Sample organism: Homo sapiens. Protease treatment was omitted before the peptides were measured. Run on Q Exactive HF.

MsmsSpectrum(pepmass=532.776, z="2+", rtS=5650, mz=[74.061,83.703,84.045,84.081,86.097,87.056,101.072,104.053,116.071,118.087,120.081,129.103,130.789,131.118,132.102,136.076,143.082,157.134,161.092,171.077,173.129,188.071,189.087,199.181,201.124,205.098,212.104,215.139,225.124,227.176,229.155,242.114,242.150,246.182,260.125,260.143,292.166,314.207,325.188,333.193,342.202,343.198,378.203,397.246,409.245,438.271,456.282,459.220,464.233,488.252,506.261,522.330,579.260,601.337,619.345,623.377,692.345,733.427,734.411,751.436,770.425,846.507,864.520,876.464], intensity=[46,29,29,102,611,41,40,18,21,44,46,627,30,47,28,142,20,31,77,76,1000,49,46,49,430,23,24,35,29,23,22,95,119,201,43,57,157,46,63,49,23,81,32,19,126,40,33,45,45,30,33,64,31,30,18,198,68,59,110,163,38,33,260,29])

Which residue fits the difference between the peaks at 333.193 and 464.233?
The difference is 131.040, which corresponds to methionine (M), residue mass 131.040.

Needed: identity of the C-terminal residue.
Tryptophan, symbol W.

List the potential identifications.
  TSAILDMKW (99%)

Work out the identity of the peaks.
74.061: a1, 84.081: immonium K-NH3, 86.097: immonium L/I, 104.053: immonium M, 161.092: a2, 171.077: b2-H2O, 189.087: b2, 205.098: y1, 242.114: b3-H2O, 260.125: b3, 333.193: y2, 342.202: internal-ILD, 464.233: y3, 488.252: internal-LDMK, 579.260: y4, 692.345: y5, 876.464: y7

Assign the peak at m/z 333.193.
Peak m/z 333.193 -> y2: the last 2 residues (KW), charge 1+.

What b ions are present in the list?
b2 and b3.

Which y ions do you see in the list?
y1, y2, y3, y4, y5 and y7.